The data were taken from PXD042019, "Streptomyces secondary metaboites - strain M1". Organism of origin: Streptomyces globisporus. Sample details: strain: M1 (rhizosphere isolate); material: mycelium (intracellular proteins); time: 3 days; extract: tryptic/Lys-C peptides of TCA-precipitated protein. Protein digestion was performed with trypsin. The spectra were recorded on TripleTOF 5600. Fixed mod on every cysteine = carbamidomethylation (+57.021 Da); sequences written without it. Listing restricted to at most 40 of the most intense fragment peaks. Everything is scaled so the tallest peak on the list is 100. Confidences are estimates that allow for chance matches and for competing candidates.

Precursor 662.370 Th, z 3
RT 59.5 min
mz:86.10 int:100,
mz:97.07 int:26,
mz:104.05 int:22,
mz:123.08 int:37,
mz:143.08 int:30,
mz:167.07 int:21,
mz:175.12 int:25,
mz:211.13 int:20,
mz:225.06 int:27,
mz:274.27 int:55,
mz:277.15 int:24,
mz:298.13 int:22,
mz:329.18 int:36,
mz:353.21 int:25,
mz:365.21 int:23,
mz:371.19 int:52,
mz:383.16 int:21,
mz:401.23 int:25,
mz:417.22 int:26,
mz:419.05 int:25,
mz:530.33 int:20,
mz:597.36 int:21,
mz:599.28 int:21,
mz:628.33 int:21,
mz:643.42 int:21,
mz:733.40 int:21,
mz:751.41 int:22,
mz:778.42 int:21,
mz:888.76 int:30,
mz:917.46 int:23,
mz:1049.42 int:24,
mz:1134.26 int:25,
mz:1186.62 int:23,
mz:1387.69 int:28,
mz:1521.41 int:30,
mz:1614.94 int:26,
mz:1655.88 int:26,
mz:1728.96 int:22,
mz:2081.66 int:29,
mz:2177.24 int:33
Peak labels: imm(L/I) 86.10, b_4 371.19, b_2 143.08, int(GYVP) 417.22, y_15 1614.94, y_1 175.12, y_14++ 751.41, b_6 597.36
Match: AALDLIVEAIKEAGYVPGR (0.90)
PTMs: none
Chemical formula: C90H149N23O27
Monoisotopic mass: 1984.0993 Da
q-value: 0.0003
From protein: Enolase (eno, A0A423V6L4)
Position in protein: 217-235
Organism: Streptomyces globisporus
Order not shown by the fragments: L3-D4, V7-G18